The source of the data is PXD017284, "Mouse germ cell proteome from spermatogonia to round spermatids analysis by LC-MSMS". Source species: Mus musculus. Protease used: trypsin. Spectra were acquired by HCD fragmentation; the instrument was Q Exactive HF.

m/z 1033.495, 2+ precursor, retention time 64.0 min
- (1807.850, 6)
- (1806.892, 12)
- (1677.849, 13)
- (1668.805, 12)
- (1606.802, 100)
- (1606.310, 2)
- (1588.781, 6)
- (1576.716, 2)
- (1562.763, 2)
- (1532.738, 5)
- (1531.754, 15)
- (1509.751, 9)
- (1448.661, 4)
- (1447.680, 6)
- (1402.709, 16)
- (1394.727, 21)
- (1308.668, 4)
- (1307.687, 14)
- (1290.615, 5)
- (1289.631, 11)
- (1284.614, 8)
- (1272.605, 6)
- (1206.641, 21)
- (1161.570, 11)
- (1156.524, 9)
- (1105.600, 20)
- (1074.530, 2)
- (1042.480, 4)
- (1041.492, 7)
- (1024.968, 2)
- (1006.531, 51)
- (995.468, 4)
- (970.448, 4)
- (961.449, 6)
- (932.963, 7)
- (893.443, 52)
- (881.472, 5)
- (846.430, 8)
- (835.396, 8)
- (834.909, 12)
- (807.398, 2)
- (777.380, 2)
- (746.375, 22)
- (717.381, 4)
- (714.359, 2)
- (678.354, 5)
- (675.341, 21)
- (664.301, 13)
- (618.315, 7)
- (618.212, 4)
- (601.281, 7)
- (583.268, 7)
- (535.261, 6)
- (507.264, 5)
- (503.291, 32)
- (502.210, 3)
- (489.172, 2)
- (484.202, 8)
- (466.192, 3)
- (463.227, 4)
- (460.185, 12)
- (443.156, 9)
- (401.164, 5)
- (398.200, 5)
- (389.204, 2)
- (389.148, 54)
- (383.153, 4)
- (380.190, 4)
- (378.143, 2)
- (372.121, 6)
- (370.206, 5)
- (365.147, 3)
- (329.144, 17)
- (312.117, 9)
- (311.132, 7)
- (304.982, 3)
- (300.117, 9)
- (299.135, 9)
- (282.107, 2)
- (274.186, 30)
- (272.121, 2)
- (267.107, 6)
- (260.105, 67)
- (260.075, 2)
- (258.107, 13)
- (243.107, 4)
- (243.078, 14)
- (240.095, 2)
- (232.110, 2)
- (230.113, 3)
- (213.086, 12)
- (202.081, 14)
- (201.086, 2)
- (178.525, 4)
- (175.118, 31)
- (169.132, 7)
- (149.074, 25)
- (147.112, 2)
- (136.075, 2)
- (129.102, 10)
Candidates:
#1 MQEAPDSTTVIFAGDTNLR (0.99)
Modified residues: none; Elemental formula: C87H140N24O32S; Calculated mass: 2064.9786 Da; Backbone bonds with an ion: 15 of 18; Protein match: Tyrosyl-DNA phosphodiesterase 2 (Tdp2, Q9JJX7)
Identified fragments: 1606.802 is y15 | 260.105 is b2 | 389.148 is b3 | 893.443 is y8 | 1006.531 is y9 | 503.291 is y4 | 175.118 is y1 | 746.375 is y7 | 1394.727 is y13 | 675.341 is y6 | 1206.641 is y11 | 1105.600 is y10 | 329.144 is QEA internal | 243.078 is b2-NH3 | 1307.687 is y12 | 258.107 is QE internal | 1677.849 is y16 | 1806.892 is y17 | 460.185 is b4 | 213.086 is PD internal | 1156.524 is b11-NH3 | 443.156 is b4-NH3 | 300.117 is PDS internal | 1509.751 is y14 | 601.281 is PDSTTV internal | 311.132 is QEA-H2O internal | 618.315 is y5 | 372.121 is b3-NH3 | 1588.781 is y15-H2O | 401.164 is PDST internal | 1448.661 is b14 | 502.210 is PDSTT internal | 230.113 is QE-CO internal | 201.086 is EA internal | 389.204 is STTV internal | 1024.968 is p-NH3^2 | 282.107 is PDS-H2O internal | 232.110 is a2 | 240.095 is QE-H2O internal